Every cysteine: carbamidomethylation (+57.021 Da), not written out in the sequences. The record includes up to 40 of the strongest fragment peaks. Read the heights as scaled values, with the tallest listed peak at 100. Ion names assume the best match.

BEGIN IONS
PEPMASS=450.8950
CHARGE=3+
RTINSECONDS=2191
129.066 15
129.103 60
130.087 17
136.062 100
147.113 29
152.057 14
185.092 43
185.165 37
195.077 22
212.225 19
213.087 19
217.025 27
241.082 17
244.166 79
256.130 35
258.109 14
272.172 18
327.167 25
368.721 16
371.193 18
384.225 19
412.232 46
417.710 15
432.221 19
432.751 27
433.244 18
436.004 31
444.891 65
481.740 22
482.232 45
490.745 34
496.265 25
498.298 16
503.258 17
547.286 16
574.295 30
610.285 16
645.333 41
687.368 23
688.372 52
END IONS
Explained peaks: 129.103 -> y1-H2O, 130.087 -> y1-NH3, 147.113 -> y1, 241.082 -> b2-NH3, 244.166 -> y2, 258.109 -> b2, 371.193 -> b3, 384.225 -> y4-H3PO4, 417.710 -> y7-H2O 2+, 444.891 -> p-H2O 3+, 481.740 -> y8-H2O 2+, 490.745 -> y8 2+, 498.298 -> y9-H3PO4 2+, 547.286 -> y9 2+
Best candidate: QEIQELKAS[+79.9663]PK (prob. 0.99)
Calculated monoisotopic mass: 1349.6592 Da; Protein: Vacuolar protein sorting-associated protein 11 homolog (VPS11, Q9H270); Residues: 805-815; Species: Homo sapiens; Residues whose order the peaks leave open: Q1-E2, Q4-S9

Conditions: Species of origin: Homo sapiens. Proteins were subjected to digestion with trypsin. Fragmentation by HCD; spectra measured on Q Exactive HF.